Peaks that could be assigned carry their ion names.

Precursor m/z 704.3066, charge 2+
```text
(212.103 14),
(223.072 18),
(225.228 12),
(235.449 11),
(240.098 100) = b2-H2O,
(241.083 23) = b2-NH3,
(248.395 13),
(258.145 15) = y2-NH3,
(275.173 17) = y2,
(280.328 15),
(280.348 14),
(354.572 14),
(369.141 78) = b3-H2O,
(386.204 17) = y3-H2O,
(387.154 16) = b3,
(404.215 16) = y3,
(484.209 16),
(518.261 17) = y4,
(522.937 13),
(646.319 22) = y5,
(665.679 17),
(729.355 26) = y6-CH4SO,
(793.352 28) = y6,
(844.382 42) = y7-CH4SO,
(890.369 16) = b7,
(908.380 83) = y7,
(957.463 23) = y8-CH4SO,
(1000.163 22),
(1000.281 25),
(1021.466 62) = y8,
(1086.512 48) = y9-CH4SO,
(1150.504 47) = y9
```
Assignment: EQELDM[+15.9949]QNEQK - 99%
PTMs: oxidation on M6
Chemical formula: C55H90N16O25S
Error: +0.2 ppm
Bonds covered: 8 of 10
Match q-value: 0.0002
From protein: U3 small nucleolar RNA-associated protein 6 (UTP6, Q02354)
Location: 210-220
Protein's organism: Saccharomyces cerevisiae
Precursor neutral mass: 1406.599 Da
Residues the ladder does not order: E1-Q2, Q10-K11

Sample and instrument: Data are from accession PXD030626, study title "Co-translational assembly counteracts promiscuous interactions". Species sampled: Saccharomyces cerevisiae. Strep-Tactin affinity pull-down eluates reduced (TCEP), alkylated (IAA), S-trap tryptic digestion, OASIS desalting; nano-LC C18 (50 cm) 90 min gradient, data-dependent HCD on Orbitrap Fusion Lumos. Conditions of this sample: material: affinity pull-down eluate. Proteins were cut into peptides with trypsin. Measurements were performed with Orbitrap Fusion Lumos as the instrument. Fragments with a clear isotope pattern were recalculated as singly charged ions.